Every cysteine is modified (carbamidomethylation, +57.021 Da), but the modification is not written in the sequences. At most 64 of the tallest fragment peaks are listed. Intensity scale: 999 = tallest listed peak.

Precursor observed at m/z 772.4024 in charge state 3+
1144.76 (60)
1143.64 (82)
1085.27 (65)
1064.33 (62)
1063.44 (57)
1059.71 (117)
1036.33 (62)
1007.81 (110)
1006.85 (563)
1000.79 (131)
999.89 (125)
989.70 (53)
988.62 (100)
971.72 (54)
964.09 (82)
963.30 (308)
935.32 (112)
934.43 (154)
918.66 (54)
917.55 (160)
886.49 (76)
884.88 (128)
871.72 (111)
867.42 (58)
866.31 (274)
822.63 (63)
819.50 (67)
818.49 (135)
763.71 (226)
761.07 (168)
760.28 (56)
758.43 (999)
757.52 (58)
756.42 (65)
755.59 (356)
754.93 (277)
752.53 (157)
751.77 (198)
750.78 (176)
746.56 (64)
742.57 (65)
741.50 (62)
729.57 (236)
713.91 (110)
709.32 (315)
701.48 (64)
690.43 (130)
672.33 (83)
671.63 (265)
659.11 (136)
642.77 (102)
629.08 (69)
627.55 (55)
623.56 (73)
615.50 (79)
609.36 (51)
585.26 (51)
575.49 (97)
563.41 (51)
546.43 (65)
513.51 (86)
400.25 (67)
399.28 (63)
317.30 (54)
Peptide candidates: {"[Carbamyl]-FLSGHSDVLSGLAAVKDEELGK": "80%", "something else": "20%"}
Precursor neutral mass: 2314.185 Da
Matched peaks: y3 +LGK 317.30, y5 +EE 575.49, y6 +D 690.43, y7 +K 818.49, y8 +V 917.55, y9 +A 988.62, y10 +A 1059.71, y12(2+) +GL 615.50, y13(2+) +S 659.11, y16(2+) +DVL 822.63, y17(2+) +S 866.31, y18(2+) +H 934.43, y19(2+) +G 963.30, y19(3+) 642.77, y20(2+) +S 1006.85, y20(3+) 671.63, y21(3+) +L 709.32, b5 585.26, b6 +S 672.33, b8 +DV 886.49, b11 +LSG 1143.64, b12(2+) +L 629.08, b21(2+) 1085.27, b11-H2O(2+) 563.41, y7 M+1 819.50, y8 M+1 918.66, y9 M+1 989.70, b11 M+1 1144.76

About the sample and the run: Material from Bacillus subtilis subsp. subtilis str. 168 was analysed. Sample conditions: strain: 168 trp+; material: cells; extract: Lys-C digest; method: LTQ Orbitrap Elite, CID. The experiment used CID for fragmentation. Fragment tolerance: 0.5 m/z.